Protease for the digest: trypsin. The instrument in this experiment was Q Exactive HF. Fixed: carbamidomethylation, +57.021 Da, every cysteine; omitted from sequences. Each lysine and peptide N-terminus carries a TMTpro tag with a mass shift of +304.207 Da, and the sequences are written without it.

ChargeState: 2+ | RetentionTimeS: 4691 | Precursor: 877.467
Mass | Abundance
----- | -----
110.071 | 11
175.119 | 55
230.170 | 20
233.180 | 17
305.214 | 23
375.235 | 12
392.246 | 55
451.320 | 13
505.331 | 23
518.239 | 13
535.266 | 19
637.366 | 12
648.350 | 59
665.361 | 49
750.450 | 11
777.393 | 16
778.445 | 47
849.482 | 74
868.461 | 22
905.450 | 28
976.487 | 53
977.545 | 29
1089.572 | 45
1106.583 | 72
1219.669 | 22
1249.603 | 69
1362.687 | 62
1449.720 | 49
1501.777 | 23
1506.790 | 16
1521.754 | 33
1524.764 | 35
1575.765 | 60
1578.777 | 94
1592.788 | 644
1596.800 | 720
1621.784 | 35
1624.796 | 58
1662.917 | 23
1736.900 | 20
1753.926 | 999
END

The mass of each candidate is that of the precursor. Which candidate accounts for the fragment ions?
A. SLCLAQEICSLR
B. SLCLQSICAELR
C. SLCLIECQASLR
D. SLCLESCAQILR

A: SLCLAQEICSLR. Matches among the b and y ions: 18 for A, 9 for B, 10 for C and 9 for D.

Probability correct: 99%
Assignments:
  175.119 y1
  305.214 whole tag
  375.235 y3
  392.246 b1
  505.331 b2
  518.239 y4-NH3
  535.266 y4
  637.366 a3
  648.350 y5
  665.361 b3
  750.450 a4
  777.393 y6
  778.445 b4
  849.482 b5
  868.461 parent-H2O^2
  905.450 y7
  976.487 y8
  977.545 b6
  1089.572 y9
  1106.583 b7
  1219.669 b8
  1249.603 y10
  1362.687 y11
  1753.926 parent